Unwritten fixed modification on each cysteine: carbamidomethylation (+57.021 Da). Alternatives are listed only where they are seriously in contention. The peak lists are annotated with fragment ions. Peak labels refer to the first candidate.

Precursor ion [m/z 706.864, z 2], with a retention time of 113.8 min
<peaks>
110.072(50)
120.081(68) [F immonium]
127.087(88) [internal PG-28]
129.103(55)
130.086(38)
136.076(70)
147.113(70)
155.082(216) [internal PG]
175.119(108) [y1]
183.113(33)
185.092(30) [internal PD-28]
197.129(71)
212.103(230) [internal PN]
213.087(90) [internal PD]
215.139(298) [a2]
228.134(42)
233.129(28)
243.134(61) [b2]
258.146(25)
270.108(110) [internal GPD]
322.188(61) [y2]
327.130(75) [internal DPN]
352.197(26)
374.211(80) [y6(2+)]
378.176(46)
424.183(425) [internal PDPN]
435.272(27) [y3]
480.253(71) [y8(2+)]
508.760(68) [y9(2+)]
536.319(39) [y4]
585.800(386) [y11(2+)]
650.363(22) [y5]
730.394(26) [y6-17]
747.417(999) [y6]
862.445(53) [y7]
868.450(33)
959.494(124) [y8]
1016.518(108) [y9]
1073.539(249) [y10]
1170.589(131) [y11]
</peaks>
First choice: ELPGGPDPNTIFR
Assignment confidence: confident
Formula: C63H97N17O20; Calculated mass: 1411.7096 Da; Matched intensity: 88%; Cleavages seen: 11 of 12; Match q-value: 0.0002; Species: Caenorhabditis elegans; Order not fixed by the main ion series: E1-L2

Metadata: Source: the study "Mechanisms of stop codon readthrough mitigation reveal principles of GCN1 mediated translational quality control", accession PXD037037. Species listed for the study: Caenorhabditis elegans and Homo sapiens. Protease used: trypsin. Instrument used: Q Exactive HF. Fragmentation used: HCD.